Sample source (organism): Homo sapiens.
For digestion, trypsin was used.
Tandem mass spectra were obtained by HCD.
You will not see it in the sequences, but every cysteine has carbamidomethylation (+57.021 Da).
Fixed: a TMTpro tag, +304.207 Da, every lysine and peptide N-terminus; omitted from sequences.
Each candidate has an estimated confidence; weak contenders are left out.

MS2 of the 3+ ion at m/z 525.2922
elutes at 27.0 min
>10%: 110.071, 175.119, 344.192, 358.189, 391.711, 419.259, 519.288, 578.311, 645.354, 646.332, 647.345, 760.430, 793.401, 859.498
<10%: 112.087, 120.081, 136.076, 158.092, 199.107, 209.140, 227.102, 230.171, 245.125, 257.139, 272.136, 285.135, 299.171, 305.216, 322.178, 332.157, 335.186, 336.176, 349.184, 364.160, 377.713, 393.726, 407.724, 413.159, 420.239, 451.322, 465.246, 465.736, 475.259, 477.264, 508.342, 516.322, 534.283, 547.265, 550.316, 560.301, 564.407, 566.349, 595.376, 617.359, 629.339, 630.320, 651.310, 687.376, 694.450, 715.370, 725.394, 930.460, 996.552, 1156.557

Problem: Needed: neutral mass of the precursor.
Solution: First m/z − 1.00728, then × 3: 1572.855 Da.

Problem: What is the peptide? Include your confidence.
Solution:
#1 DGTHVLQGLSSR (confidence 99%)

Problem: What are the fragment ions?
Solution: 175.119 is y1 | 349.184 is y3 | 519.288 is y5 | 647.345 is y6 | 760.430 is y7 | 859.498 is y8 | 996.552 is y9 | 420.239 is b1 | 477.264 is b2 | 578.311 is b3 | 715.370 is b4 | 358.189 is b4++ | 407.724 is b5++ | 158.092 is y1-NH3 | 245.125 is y2-NH3 | 332.157 is y3-NH3 | 629.339 is y6-H2O | 630.320 is y6-NH3 | 560.301 is b3-H2O | 550.316 is a3 | 687.376 is a4 | 299.171 is int LQG | 110.071 is imm(H) | 112.087 is imm(R-NH3) | 305.216 is intact tag